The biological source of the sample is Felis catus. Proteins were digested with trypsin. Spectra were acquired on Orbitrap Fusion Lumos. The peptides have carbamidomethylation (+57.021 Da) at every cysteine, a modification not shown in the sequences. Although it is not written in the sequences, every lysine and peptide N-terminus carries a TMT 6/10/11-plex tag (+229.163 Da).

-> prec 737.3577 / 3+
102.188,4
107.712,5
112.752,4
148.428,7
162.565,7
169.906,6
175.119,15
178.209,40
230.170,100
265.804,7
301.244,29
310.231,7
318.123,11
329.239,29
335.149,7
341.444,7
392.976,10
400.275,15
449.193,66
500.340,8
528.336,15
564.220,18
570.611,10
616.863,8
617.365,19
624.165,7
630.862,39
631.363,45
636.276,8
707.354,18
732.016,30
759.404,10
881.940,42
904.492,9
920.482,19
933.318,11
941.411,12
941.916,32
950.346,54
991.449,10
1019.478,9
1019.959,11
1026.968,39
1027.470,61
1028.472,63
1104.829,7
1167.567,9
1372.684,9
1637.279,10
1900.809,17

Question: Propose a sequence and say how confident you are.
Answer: VAQCSQKPCEDNCR - 0.99

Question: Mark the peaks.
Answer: y1 at 175.119; y2 at 335.149; y3 at 449.193; y4 at 564.220; y7 at 950.346; y13²⁺ at 941.411; b1 at 329.239; b2 at 400.275; b3 at 528.336; b7²⁺ at 630.862; b9²⁺ at 759.404; y2-NH3 at 318.123; y7-NH3 at 933.318; a1 at 301.244; a3 at 500.340; cleaved tag at 230.170; b7²⁺ iso1 at 631.363

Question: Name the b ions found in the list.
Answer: b1, b2, b3, b7 and b9.

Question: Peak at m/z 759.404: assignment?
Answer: That's b9²⁺ at m/z 759.404, in other words the first 9 residues (VAQCSQKPC), charge 2+.

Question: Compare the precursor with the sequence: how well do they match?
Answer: m/z (calc) = 737.3554; error = +3.1 ppm.

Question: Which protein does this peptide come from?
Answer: von Willebrand factor (VWF, A0ABI7ZWC1), residues 2536 to 2549.